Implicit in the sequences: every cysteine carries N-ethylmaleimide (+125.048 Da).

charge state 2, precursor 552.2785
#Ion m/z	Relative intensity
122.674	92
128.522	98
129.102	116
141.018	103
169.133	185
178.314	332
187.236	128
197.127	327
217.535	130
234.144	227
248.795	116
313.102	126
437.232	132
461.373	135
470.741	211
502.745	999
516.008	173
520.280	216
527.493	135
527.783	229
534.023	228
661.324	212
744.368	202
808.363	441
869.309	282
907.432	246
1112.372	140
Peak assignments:
m/z 661.32: y5
m/z 808.36: y6
m/z 907.43: y7
m/z 502.75: y8++
m/z 197.13: b2
m/z 744.37: y6-CH4SO
m/z 169.13: a2
m/z 520.28: prec-CH4SO++
Possible peptides:
1) VPVM[+15.9949]TEQQR (0.99)
Modified residues: oxidation on M4
Formula: C45H78N14O16S
Precursor mass error: -1.5 ppm
Share of listed intensity explained: 47%
Bond coverage: 4 of 8
Order taken from the database: T5-R9

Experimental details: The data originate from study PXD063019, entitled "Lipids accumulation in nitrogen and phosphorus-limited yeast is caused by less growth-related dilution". Species in the dataset: Yarrowia lipolytica and Rhodotorula toruloides. Sample conditions: strain: IFO0880; material: cells; method: label-free data-dependent acquisition, Orbitrap Fusion Lumos. Peptides were generated by digestion with trypsin. These are HCD spectra.